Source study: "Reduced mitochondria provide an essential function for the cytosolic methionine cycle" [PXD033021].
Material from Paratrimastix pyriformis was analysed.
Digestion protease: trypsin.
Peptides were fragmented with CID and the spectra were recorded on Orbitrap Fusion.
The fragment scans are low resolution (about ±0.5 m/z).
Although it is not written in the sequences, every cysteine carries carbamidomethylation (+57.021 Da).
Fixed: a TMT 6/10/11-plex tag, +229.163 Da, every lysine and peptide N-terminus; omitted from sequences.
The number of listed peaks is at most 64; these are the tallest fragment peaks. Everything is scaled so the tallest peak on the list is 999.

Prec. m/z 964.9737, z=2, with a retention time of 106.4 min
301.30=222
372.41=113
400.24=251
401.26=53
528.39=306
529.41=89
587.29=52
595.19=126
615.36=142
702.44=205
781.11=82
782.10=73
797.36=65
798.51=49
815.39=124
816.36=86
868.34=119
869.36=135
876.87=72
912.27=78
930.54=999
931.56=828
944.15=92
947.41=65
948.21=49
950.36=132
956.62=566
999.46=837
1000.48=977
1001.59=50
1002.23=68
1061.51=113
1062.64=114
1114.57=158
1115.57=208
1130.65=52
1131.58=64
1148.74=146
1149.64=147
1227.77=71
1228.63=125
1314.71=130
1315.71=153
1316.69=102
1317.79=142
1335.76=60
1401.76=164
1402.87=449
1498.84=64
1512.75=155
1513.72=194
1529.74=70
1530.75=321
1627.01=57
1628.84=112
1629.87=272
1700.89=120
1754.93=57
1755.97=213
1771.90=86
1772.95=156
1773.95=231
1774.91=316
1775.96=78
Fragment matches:
ion	m/z
y(4)+	595.19
y(6)+ +SW	868.34
y(7)+ +M	999.46
y(8)+ +D	1114.57
y(9)+ +I	1227.77
y(10)+ +S	1314.71
y(11)+ +S	1401.76
y(12)+ +Q	1529.74
y(13)+ +V	1628.84
b(1)+ +A	301.30
b(2)+ +V	400.24
b(3)+ +Q	528.39
b(4)+ +S	615.36
b(5)+ +S	702.44
b(7)+ +ID	930.54
b(8)+ +M	1061.51
b(9)+ +S	1148.74
b(13)+	1754.93
y(12)-NH3+	1512.75
b(9)-H2O+	1130.65
b(9)-NH3+	1131.58
a(2)+	372.41
a(4)+	587.29
b(2)+ iso1	401.26
b(3)+ iso1	529.41
Sequences that fit:
  AVQSSIDMSWYQER, probability 0.99
Modifications: only the fixed ones; Elemental formula: C81[13C]4H130N21[15N]O27S; Monoisotopic mass: 1927.9301 Da; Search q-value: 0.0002; Protein's organism: Paratrimastix pyriformis; Precursor neutral mass: 1927.933 Da; Residues the ladder does not order: Y11-E13